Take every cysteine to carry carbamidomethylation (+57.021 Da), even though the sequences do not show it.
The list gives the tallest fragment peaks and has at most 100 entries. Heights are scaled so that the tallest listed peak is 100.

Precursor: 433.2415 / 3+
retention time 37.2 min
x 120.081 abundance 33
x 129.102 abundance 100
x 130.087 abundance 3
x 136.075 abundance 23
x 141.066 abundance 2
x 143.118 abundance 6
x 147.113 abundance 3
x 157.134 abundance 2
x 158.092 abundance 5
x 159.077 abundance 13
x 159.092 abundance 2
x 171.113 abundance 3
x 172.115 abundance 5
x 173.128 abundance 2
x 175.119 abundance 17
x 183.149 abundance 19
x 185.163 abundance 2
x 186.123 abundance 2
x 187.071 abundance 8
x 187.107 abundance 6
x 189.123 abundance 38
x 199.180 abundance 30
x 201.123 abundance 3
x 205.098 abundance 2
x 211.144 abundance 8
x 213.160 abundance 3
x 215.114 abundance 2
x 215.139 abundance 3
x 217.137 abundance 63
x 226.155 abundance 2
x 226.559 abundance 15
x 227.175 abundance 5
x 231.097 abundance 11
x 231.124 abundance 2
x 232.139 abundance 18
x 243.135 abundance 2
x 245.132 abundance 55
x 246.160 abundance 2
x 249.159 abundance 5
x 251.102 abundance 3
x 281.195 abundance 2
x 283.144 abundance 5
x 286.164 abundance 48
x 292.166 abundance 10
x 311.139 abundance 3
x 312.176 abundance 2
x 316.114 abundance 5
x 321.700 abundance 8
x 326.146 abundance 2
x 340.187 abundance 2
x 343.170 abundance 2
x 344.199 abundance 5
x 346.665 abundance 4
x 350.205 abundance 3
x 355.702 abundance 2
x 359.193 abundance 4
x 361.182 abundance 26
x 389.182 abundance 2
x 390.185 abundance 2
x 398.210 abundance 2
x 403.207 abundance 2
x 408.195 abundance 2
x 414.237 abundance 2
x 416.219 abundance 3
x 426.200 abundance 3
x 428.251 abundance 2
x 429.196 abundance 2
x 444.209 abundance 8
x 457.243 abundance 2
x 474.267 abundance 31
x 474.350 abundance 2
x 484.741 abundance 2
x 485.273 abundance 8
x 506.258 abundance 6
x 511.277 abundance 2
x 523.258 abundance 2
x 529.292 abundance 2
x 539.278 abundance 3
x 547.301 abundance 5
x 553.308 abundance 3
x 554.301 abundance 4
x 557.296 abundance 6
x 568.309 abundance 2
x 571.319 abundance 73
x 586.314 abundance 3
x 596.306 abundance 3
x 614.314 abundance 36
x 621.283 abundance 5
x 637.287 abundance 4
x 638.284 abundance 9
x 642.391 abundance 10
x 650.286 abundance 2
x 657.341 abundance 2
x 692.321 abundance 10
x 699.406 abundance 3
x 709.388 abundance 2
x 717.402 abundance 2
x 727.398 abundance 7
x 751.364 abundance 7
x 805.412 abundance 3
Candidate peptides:
#1 GLKGEEIPLEGR (confident)
Molecular formula: C56H96N16O19
Precursor error: -0.8 ppm
Matched intensity: 33%
Bond coverage: 9 of 11
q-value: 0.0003
Protein's organism: Fervidobacterium pennivorans
Observed mass: 1296.703 Da
Assigned peaks: 143.118 is a(2) | 158.092 is y(1)-NH3 | 171.113 is b(2) | 175.119 is y(1) | 215.114 is y(2)-NH3 | 232.139 is y(2) | 281.195 is b(3)-H2O | 286.164 is y(5)(2+) | 316.114 is internal-GEE | 340.187 is internal-EIP | 343.170 is y(3)-H2O | 361.182 is y(3) | 414.237 is y(11)(3+) | 428.251 is internal-LKGE | 429.196 is internal-GEEI | 444.209 is internal-KGEE | 457.243 is y(4)-NH3 | 474.267 is y(4) | 485.273 is b(5) | 553.308 is y(5)-H2O | 571.319 is y(5) | 596.306 is b(6)-H2O | 614.314 is b(6) | 699.406 is a(7) | 709.388 is b(7)-H2O | 727.398 is b(7)

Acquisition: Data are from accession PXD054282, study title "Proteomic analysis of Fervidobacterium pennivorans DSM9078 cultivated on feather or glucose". In terms of species, the sample is from Fervidobacterium pennivorans DSM 9078. Recorded for this sample: strain: DSM 9078; genome: CP003260. Peptides were generated by digestion with trypsin. These spectra were measured on Orbitrap Exploris 480.